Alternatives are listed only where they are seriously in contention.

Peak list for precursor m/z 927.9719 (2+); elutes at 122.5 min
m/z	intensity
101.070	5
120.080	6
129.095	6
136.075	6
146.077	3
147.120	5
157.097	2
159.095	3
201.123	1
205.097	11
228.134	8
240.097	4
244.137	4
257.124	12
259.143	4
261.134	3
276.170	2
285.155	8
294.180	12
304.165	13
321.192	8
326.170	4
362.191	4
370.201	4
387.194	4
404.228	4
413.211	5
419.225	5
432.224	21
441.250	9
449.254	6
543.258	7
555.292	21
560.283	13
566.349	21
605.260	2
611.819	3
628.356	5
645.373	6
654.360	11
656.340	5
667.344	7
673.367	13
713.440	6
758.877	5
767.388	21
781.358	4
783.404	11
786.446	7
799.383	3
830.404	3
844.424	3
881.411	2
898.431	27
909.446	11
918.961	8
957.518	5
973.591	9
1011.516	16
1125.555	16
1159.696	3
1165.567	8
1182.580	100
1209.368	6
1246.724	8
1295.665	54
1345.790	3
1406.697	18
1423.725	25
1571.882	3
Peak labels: y2 (294.180) | y3 (441.250) | y4 (555.292) | y5 (654.360) | y6 (783.404) | y7 (898.431) | y8 (1011.516) | y9 (1125.555) | y10 (1182.580) | y11 (1295.665) | y12 (1423.725) | b2 (205.097) | b3 (304.165) | b4 (432.224) | b5 (560.283) | b6 (673.367) | b8 (844.424) | b9 (957.518) | y7-NH3 (881.411) | y12-NH3 (1406.697) | y13-H2O++ (767.388) | b5-NH3 (543.258) | b6-NH3 (656.340) | a3 (276.170) | a4 (404.228) | a6 (645.373) | precursor-H2O++ (918.961) | int(GV) (157.097) | int(VQ) (228.134) | int(QQ) (257.124) | int(GVQ) (285.155) | imm Q (101.070) | imm F (120.080)
ID: FGVQQLGNIDEVNFFK
Estimated probability: 0.99
Modified residues: none; Elemental formula: C86H127N21O25; Monoisotopic mass: 1853.9312 Da; Explained intensity: 72%; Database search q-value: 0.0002; Order taken from the database: F1-G2, F15-K16

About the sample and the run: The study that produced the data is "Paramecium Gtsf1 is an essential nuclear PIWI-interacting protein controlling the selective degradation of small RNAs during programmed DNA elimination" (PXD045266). Sample source (organism): Paramecium triaurelia. Recorded for this sample: strain: 51; material: whole cells; time: about 1.5 h before onset of autogamy; extract: anti-FLAG immunoprecipitation. Proteins were digested with trypsin. Instrument = LTQ Orbitrap Elite.